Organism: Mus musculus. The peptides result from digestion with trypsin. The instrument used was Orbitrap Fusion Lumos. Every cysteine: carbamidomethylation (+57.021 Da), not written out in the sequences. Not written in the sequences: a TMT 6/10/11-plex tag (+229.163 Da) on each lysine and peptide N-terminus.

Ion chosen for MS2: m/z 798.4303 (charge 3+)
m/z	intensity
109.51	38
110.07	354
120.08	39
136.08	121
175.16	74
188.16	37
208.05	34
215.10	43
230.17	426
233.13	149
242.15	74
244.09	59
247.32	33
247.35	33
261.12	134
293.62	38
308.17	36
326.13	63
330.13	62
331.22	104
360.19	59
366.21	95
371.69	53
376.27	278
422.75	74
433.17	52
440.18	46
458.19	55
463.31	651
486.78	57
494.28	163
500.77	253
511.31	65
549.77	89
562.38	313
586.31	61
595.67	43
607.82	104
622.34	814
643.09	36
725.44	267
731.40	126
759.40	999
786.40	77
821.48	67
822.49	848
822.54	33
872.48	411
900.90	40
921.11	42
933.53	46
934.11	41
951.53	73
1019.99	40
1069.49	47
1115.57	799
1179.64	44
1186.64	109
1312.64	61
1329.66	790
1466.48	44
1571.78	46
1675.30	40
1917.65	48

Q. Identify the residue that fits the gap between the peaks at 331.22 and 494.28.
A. The peaks are 163.06 apart, matching tyrosine (Y) with residue mass 163.06.

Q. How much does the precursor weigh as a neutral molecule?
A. The m/z less the proton mass (1.00728), all multiplied by 3, is 2392.269 Da.

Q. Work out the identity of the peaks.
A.
- 376.27: y1
- 463.31: y2
- 562.38: y3
- 725.44: y4
- 822.49: y5
- 951.53: y6
- 1179.64: y8
- 331.22: b1
- 494.28: b2
- 622.34: b3
- 759.40: b4
- 872.48: b5
- 500.77: b6²⁺
- 1115.57: b7
- 607.82: b8²⁺
- 1329.66: b9
- 1571.78: b11
- 786.40: b11²⁺
- 933.53: y6-H2O
- 371.69: b4-NH3²⁺
- 549.77: b7-NH3²⁺
- 1312.64: b9-NH3
- 731.40: a4
- 215.10: int(DV)
- 233.13: int(PY-CO)
- 242.15: int(LQ)
- 244.09: int(QD)
- 261.12: int(PY)
- 330.13: int(DVD)
- 360.19: int(PYV)
- 458.19: int(QDVD)
- 110.07: H immonium
- 136.08: Y immonium
- 230.17: whole tag

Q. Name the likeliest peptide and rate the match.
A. TYQHLQDVDIEPYVSK
Confidence: 99%

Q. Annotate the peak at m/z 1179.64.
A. The peak at m/z 1179.64 is assigned to y8, which represents the last 8 residues (DIEPYVSK), charge 1+.

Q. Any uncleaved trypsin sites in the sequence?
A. The peptide contains none.

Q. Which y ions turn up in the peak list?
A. y1, y2, y3, y4, y5, y6 and y8.